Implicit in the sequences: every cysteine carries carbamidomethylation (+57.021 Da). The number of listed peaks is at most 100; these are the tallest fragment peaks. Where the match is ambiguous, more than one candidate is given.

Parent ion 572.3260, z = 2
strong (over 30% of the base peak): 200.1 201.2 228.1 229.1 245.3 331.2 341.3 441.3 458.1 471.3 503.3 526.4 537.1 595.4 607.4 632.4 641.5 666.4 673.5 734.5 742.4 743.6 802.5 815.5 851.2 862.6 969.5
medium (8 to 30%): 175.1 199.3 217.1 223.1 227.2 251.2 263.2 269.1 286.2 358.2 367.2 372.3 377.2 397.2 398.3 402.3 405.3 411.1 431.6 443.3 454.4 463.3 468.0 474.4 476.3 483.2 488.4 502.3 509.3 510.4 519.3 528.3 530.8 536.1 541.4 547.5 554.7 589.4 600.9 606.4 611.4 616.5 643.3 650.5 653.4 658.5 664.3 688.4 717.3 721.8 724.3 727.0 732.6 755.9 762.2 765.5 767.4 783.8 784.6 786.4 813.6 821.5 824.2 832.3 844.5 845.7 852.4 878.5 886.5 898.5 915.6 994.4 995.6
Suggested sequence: DLIEGLTAGVR, near certain
Mods: none | Precursor error: +6.9 ppm | Explained intensity: 19% | Cleavages seen: 8 of 10 | Precursor neutral mass: 1142.637 Da | Residues the ladder does not order: D1-L2, G9-V10
Peak labels:
175.1	y1
331.2	y3
402.3	y4
443.3	a4
471.3	b4
503.3	y5
528.3	b5
616.5	y6
641.5	b6
673.5	y7
742.4	b7
802.5	y8
898.5	y9-NH3
915.6	y9
969.5	b10

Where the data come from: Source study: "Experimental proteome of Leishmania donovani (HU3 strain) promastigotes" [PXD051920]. The sample is from Leishmania donovani. Mid-log promastigotes lysed in SDS/urea buffer; S-Trap trypsin digestion or short-run SDS-PAGE in-gel digestion with trypsin or chymotrypsin; C18 desalting; nanoLC (180 min gradient, C18) on LTQ-Orbitrap Velos Pro, top-20 DDA with dynamic exclusion. Sample conditions: strain: HU3; material: promastigote cells; time: mid-logarithmic growth phase; medium: RPMI with 10% fetal bovine serum and hemin. Digestion: trypsin. Data were collected on LTQ Orbitrap Velos. Low-resolution MS/MS; allow 0.5 m/z on fragment masses.